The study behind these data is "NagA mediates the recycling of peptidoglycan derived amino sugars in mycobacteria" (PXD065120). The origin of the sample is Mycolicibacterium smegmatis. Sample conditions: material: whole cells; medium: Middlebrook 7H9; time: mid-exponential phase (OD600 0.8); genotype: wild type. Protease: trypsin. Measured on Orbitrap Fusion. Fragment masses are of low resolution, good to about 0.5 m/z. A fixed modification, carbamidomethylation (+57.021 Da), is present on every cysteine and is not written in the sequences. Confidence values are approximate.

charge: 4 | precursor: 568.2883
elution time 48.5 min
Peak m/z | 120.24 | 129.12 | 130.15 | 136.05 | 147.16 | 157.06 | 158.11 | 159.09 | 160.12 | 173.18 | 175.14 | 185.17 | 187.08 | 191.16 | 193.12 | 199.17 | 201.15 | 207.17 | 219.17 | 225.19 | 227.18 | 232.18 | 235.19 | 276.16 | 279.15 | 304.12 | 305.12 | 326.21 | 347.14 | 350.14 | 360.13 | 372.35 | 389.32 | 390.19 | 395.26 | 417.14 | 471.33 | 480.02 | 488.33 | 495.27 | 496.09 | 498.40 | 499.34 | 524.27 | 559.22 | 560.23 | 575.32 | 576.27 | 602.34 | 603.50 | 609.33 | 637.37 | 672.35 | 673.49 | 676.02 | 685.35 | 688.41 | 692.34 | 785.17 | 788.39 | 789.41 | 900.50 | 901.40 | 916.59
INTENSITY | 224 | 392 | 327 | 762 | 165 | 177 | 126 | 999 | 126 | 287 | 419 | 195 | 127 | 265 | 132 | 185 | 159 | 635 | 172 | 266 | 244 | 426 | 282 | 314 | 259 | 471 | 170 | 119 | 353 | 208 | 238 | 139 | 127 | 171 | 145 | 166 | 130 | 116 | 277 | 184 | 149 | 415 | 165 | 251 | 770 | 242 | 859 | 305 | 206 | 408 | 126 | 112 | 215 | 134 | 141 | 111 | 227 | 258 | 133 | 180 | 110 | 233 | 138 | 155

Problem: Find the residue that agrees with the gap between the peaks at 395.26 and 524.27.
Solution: Gap of 129.01 observed, consistent with residue mass 129.04 for glutamate (E).

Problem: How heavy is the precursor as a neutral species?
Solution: 2269.124 Da = 4 × (m/z − 1.00728).

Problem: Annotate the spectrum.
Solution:
175.14,y1 +R
232.18,y2 +G
360.13,y3 +Q
488.33,y4 +Q
575.32,y5 +S
688.41,y6 +L
225.19,b2 +HS
395.26,b4 +VA
524.27,b5 +E
637.37,b6 +L
495.27,b9-H2O++
136.05,imm. Y
159.09,imm. W
576.27,y5 isotope

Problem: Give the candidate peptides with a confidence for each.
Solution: HSVAELQNKPEYWLSQQGR (confident)

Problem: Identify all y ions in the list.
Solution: y1, y2, y3, y4, y5 and y6.

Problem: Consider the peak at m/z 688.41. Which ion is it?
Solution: The ion observed at m/z 688.41 is y6. It represents the last 6 residues (LSQQGR), charge 1+.